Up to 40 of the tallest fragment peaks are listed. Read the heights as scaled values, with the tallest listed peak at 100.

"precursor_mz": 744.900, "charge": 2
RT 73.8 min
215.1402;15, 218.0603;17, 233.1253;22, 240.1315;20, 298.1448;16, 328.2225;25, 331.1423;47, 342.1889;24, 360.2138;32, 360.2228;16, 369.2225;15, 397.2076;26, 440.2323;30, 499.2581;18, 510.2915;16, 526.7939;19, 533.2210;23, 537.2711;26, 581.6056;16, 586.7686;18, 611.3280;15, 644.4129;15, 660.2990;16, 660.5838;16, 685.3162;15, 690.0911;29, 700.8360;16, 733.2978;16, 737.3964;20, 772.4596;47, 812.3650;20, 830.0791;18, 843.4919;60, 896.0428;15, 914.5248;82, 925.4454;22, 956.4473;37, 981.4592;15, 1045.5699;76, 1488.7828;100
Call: LC(cam)GIMAAELGLNVK (confidence 90%)
Modifications: carbamidomethylation on C2; Theoretical neutral mass: 1487.7840 Da; Intensity explained: 39%; Bonds covered: 6 of 13; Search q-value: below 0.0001; Protein match: Ribonuclease Y (rny, A5FNQ7); Position in protein: 345-358; Observed mass: 1487.785 Da; Stretches of unproven order: L1-G3, E8-L11, N12-K14
Peaks accounted for: 331.14 = b3, 360.22 = y3, 772.46 = y7, 843.49 = y8, 914.52 = y9, 1045.57 = y10, 1488.78 = parent

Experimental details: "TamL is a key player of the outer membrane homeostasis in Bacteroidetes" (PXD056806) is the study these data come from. The sample under study is from Flavobacterium johnsoniae. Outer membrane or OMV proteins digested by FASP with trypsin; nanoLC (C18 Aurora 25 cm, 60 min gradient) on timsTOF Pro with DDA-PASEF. The sample: medium: CYE medium. Proteins were subjected to digestion with trypsin. The instrument used was timsTOF Pro.